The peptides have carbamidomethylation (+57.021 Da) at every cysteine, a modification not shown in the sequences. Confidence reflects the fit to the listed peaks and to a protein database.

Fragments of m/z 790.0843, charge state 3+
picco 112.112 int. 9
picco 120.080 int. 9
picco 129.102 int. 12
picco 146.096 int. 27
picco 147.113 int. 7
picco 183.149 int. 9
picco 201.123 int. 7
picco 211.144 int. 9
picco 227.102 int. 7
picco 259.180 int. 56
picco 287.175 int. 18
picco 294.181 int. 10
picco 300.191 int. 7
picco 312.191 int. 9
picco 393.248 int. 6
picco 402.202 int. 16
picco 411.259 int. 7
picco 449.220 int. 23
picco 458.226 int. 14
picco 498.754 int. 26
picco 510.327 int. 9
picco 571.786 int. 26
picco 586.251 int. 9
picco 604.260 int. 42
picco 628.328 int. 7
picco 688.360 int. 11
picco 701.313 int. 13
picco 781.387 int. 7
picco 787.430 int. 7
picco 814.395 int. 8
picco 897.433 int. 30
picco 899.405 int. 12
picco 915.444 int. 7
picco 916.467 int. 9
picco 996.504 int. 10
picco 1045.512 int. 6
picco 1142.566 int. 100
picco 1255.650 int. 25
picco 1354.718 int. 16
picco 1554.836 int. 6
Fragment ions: y_10 (1142.57), a_2 (259.18), b_5 (604.26), b_8-H2O (897.43), y_10(2+) (571.79), y_11 (1255.65), b_2 (287.18), y_12 (1354.72), b_3 (402.20), b_6 (701.31), y_1-H2O (129.10), y_6 (688.36), internal PIT-H2O (294.18), b_9-H2O (996.50), y_8 (916.47), a_1 (112.11), internal PIT (312.19), b_5-H2O (586.25), internal PI (211.14), immonium F (120.08), internal PITVV (510.33), internal PI-CO (183.15), b_7 (814.40), y_7 (787.43), internal PITV (411.26), internal TV (201.12), y_1 (147.11), b_8 (915.44), y_11(2+) (628.33), internal TVV (300.19), internal PE (227.10), y_14 (1554.84), y_9 (1045.51)
Putative IDs:
- [Delta:H(2)C(2)]-LFDSDPITVVLPEEVSKDNPK [90%]
PTMs: an acetaldehyde adduct on the N-terminus
Precursor error: +4.3 ppm
Intensity explained: 82%
Protein: Clusterin (Clu, Q06890)
Location: 408-428
Taxon: Mus musculus

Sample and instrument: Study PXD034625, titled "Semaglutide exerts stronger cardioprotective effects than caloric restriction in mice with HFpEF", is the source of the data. Sample from Mus musculus. Recorded for this sample: material: blood plasma. Proteolysis was carried out with trypsin. Ion dissociation was performed by HCD.